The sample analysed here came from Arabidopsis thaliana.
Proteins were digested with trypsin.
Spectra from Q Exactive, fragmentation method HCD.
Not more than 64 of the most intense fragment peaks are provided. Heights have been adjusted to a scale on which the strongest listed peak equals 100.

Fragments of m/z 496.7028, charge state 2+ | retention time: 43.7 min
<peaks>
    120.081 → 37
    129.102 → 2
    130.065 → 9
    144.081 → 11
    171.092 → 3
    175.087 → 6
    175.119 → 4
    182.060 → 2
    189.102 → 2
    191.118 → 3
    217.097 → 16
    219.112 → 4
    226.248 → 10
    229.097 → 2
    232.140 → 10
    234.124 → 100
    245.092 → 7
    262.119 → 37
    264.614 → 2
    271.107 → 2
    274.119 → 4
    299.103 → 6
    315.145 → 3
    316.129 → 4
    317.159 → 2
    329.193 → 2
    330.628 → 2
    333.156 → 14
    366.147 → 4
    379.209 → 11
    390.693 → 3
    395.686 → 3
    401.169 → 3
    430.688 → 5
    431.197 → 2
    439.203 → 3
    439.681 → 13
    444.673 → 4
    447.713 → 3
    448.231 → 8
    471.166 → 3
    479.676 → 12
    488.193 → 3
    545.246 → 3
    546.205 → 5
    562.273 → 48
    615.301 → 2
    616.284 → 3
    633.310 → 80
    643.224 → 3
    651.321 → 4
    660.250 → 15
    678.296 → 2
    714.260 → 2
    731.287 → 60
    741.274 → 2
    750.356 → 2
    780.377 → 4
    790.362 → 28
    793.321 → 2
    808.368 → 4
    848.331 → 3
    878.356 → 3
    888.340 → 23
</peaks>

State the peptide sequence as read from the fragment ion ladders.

Precursor at m/z 496.7028 and 2+, hence neutral mass 991.391 Da.

For the y series, read from the C-terminus and start from water plus a proton (19.018):
y1 175.119: +156.101 = R
y2 232.140: +57.021 = G
y3 379.209: +147.069 = F
y4 546.205: +166.996 = S(+79.97)
y5 660.250: +114.045 = N
y6 731.287: +71.037 = A
y7 878.356: +147.069 = F
From the end of the y ladder to the whole peptide (MH+): 114.04 = N

The b ladder begins at 1.007 (a proton) and is read from the N-terminus:
b2 262.119: +261.112 = perhaps F + N (order unknown)
b3 333.156: +71.037 = A

The matched peptide reads NFANS[+79.9663]FGR and has a calculated mass of 991.391 Da.

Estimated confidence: 99%
Peak identities: imm F (120.081), y1 (175.119), FA-28 internal (191.118), FA internal (219.112), y2 (232.140), a2 (234.124), b2-17 (245.092), b2 (262.119), b3-18 (315.145), b3-17 (316.129), y6-98^2 (317.159), y5^2 (330.628), b3 (333.156), y6^2 (366.147), y3 (379.209), y7-98^2 (390.693), y7^2 (439.681), precursor-98^2 (447.713), y4-98 (448.231), precursor-17^2 (488.193), y4 (546.205), y5-98 (562.273), y6-98 (633.310), y5-17 (643.224), y5 (660.250), y6-17 (714.260), y6 (731.287), y7-98 (780.377), y7 (878.356)